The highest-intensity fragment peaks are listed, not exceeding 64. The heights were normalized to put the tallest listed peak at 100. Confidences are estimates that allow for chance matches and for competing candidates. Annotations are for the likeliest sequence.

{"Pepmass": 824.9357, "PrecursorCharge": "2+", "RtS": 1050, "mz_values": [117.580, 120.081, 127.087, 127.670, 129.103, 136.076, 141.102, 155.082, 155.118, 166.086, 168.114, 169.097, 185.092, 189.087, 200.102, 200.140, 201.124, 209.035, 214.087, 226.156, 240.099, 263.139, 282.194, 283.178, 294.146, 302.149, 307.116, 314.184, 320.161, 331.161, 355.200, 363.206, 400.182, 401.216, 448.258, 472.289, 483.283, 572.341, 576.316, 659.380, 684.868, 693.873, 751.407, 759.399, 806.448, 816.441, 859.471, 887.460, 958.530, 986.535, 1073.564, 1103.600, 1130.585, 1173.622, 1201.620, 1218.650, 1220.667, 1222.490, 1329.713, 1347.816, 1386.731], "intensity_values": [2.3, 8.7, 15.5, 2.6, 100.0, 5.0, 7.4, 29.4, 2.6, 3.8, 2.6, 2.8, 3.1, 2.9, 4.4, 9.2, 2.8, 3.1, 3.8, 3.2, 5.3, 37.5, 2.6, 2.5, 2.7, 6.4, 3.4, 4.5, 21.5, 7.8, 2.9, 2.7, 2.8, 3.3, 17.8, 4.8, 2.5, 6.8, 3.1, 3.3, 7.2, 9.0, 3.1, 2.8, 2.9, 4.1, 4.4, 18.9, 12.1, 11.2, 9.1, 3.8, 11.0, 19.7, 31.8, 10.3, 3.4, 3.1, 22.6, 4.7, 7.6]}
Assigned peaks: 166.086 (y1) | 263.139 (y2) | 320.161 (y3) | 448.258 (y4) | 576.316 (y6) | 472.289 (b4) | 759.399 (b7) | 887.460 (b8) | 986.535 (b9) | 1073.564 (b10) | 1130.585 (b11) | 1201.620 (b12) | 1329.713 (b13) | 1386.731 (b14) | 693.873 (b14++) | 302.149 (y3-H2O) | 185.092 (b2-H2O) | 684.868 (b14-H2O++) | 859.471 (a8) | 958.530 (a9) | 1173.622 (a12) | 127.087 (internal GP-CO) | 155.082 (internal GP) | 200.102 (internal AQ) | 200.140 (internal AK) | 283.178 (internal KGP) | 314.184 (internal GAKG) | 120.081 (F immonium)
Shortlist:
- TTLRESAQVSGAKGPF - almost certain, 99%
Formula: C71H117N21O24
Precursor mass error: -0.7 ppm
Intensity explained: 60%
Bonds covered: 10 of 15
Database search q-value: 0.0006
Species: Nitrospira moscoviensis
Neutral mass: 1647.857 Da
Residues whose order the peaks leave open: T1-R4, E5-A7

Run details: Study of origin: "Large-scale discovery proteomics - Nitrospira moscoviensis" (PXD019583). Sample from Nitrospira moscoviensis. Conditions of this sample: strain: M-1; genome: NZ_CP011801.1; material: cells; medium: NOB mineral salts medium with nitrite; setting: membrane bioreactor, steady state; extract: membrane protein fraction (DDM solubilised). The protein sample was treated with chymotrypsin for digestion. What were the spectra measured on? Q Exactive.